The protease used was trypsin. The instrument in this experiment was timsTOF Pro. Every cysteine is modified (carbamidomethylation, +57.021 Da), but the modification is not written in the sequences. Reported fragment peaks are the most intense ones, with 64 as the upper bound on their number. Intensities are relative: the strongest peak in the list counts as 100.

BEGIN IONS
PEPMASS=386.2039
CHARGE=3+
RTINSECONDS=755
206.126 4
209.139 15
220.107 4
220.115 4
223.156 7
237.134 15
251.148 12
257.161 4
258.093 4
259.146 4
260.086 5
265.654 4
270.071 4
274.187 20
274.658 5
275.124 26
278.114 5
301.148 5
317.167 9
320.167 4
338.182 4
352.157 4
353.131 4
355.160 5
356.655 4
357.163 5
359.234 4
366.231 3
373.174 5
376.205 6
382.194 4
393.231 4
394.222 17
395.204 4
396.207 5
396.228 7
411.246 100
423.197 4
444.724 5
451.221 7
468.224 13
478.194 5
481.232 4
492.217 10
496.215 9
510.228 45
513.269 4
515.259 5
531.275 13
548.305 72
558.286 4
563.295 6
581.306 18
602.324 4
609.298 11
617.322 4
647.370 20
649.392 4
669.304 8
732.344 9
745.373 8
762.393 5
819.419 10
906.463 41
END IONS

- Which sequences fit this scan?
  HLSGDVHHVR
Reliability: almost certain, 99%
Other candidates: n/a

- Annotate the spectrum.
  {"y(3)²⁺": 206.126, "int VH-CO": 209.139, "a(2)": 223.156, "int VH": 237.134, "b(2)": 251.148, "y(2)-NH3": 257.161, "int SGD": 260.086, "y(2)": 274.187, "y(4)²⁺": 274.658, "int HH": 275.124, "b(3)-H2O": 320.167, "b(3)": 338.182, "y(3)-NH3": 394.222, "b(4)": 395.204, "y(3)": 411.246, "y(8)-H2O²⁺": 444.724, "b(5)-H2O": 492.217, "b(5)": 510.228, "y(4)-NH3": 531.275, "y(4)": 548.305, "a(6)": 581.306, "b(6)": 609.298, "y(5)": 647.370, "y(6)-NH3": 745.373, "y(6)": 762.393, "y(7)": 819.419, "y(8)": 906.463}

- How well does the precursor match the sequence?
  m/z calculated: 386.2039. Resulting error: +0.1 ppm.

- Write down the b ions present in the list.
  b2, b3, b4, b5 and b6.